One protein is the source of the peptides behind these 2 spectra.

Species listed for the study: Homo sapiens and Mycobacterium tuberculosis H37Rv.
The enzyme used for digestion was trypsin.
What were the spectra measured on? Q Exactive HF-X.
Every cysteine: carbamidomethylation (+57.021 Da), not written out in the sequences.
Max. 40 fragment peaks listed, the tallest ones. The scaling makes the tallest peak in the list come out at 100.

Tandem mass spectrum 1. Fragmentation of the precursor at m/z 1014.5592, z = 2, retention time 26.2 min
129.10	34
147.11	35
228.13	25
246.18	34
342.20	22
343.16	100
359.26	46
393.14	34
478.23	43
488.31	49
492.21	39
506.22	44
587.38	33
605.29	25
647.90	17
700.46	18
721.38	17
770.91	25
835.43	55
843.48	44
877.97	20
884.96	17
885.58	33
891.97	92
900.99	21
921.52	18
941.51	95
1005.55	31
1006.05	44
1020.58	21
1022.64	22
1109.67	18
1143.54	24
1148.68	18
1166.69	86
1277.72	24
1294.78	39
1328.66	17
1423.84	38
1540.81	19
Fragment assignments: y1 +K at 147.11, y2 +V at 246.18, y3 +L at 359.26, y4 +E at 488.31, y5 +V at 587.38, y6 +I at 700.46, y8 +GK at 885.58, y9 +H at 1022.64, y10 +S at 1109.67, y11 +G at 1166.69, y12 +K at 1294.78, y12^2+ at 647.90, y13 +E at 1423.84, y15^2+ +YV at 843.48, y16^2+ +D at 900.99, b2 +IN at 228.13, b3 +D at 343.16, b4 +Y at 506.22, b5 +V at 605.29, b10 at 1143.54, b12 +GK at 1328.66, b13^2+ +I at 721.38, b14 +V at 1540.81, b14^2+ at 770.91, b15^2+ +E at 835.43, b16^2+ +L at 891.97, b17^2+ +V at 941.51, y1-H2O at 129.10, y11-H2O at 1148.68, a4 at 478.23, precursor-H2O^2+ at 1005.55, precursor-NH3^2+ at 1006.05, internal IVE at 342.20, internal NDY at 393.14, internal NDYV at 492.21
Likeliest peptide: INDYVEKGSHGKIVELVK
Confidence: 99%

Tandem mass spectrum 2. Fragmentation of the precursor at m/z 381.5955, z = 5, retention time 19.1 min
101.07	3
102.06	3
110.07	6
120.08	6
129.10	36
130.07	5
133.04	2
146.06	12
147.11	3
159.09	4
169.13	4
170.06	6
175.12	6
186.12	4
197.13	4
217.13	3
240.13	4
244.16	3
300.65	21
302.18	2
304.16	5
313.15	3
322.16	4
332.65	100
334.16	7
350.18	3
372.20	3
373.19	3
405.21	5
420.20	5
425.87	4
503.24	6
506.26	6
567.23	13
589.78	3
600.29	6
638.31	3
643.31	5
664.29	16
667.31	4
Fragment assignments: y1 +R at 175.12, y2 +E at 304.16, y3 +T at 405.21, y4 +T at 506.26, y5 +H at 643.31, y5^2+ at 322.16, y9^2+ at 589.78, y10^2+ +P at 638.31, y10^3+ at 425.87, b2 +GK at 186.12, b3 +W at 372.20, y5-H2O^2+ at 313.15, immonium E at 102.06, immonium H at 110.07, immonium F at 120.08, immonium W at 159.09
Likeliest peptide: GKWEKPFEMKHTTER
Confidence: 99%

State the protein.
Alpha-1-antiproteinase (SERPINA1, P34955, Bos taurus).

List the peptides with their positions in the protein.
INDYVEKGSHGKIVELVK (179-196), GKWEKPFEMKHTTER (214-228).

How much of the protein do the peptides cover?
33 of 416 residues, which is 8%.